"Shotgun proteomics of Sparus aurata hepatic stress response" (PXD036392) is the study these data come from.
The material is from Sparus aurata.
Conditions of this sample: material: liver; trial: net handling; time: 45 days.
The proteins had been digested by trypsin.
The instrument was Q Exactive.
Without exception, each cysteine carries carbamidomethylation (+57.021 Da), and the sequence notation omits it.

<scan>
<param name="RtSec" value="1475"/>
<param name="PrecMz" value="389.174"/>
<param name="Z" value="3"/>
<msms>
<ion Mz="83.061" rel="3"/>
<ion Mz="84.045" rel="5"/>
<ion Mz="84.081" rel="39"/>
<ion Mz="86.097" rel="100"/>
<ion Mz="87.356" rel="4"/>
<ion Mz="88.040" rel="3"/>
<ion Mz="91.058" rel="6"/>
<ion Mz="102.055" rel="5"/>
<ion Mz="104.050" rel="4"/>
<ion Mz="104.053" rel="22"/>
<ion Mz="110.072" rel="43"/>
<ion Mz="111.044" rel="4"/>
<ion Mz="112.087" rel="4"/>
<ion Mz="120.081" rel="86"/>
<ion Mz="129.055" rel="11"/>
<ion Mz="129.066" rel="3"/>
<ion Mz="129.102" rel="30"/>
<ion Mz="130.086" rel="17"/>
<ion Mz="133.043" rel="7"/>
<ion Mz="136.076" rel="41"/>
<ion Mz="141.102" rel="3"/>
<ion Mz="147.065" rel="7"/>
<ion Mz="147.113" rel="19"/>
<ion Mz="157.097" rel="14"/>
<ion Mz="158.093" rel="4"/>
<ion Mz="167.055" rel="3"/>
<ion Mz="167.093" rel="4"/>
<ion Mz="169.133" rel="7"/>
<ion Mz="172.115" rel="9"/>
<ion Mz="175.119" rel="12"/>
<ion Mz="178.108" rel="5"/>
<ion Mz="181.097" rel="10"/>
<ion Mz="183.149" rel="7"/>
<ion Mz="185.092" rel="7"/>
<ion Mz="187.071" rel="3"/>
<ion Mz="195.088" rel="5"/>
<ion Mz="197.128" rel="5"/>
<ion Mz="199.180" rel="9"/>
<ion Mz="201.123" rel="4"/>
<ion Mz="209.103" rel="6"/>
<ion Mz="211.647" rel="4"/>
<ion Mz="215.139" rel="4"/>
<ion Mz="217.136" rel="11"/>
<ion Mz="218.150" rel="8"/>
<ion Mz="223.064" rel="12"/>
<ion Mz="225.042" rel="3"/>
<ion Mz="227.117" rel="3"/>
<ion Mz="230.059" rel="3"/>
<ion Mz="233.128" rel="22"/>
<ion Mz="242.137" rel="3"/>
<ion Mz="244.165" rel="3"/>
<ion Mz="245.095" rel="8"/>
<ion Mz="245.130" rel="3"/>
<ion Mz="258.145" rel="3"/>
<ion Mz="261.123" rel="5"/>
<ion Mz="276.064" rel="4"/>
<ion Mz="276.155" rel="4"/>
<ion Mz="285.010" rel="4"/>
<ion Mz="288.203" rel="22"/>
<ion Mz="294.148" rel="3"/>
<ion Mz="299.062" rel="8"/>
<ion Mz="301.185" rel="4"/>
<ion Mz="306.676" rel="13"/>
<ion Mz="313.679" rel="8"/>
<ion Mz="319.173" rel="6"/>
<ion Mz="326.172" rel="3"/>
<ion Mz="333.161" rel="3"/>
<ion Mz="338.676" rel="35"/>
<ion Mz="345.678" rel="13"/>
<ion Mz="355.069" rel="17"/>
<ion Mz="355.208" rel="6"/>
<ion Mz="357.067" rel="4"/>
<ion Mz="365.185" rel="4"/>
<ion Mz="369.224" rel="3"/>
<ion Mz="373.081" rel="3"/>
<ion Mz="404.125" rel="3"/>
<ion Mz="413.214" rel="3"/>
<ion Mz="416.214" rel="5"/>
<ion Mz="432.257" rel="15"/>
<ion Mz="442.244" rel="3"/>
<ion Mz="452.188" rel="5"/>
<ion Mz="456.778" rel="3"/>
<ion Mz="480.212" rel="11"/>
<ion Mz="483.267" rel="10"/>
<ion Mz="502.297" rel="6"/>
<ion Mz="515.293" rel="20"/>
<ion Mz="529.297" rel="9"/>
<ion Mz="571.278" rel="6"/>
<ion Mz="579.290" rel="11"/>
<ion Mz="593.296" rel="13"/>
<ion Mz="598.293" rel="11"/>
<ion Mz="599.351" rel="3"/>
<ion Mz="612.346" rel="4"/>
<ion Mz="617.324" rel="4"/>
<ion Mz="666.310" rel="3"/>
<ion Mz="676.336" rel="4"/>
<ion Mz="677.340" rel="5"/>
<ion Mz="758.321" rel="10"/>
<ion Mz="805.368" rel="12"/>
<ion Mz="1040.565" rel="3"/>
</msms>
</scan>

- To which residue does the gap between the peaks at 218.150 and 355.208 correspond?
  Between the peaks lies a gap of 137.058, matching histidine (H), for which the residue mass is 137.059.

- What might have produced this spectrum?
  FPYCDGAHAK (99%)

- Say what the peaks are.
  147.113 [y1 +K]; 218.150 [y2 +A]; 355.208 [y3 +H]; 178.108 [y3++]; 483.267 [y5 +GA]; 242.137 [y5++]; 598.293 [y6 +D]; 758.321 [y7 +C]; 245.130 [b2 +FP]; 129.102 [y1-H2O]; 130.086 [y1-NH3]; 201.123 [y2-NH3]; 452.188 [y8-H2O++]; 227.117 [b2-H2O]; 217.136 [a2]; 404.125 [int CDGA]; 84.081 [Imm-K-NH3]; 88.040 [Imm-D]; 110.072 [Imm-H]; 120.081 [Imm-F]; 133.043 [Imm-C(cam)]; 136.076 [Imm-Y]

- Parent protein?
  Zgc:110843 (CISD1, A0A671YGE4), residues 89 to 98.

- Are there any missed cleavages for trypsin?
  Missed sites: 0.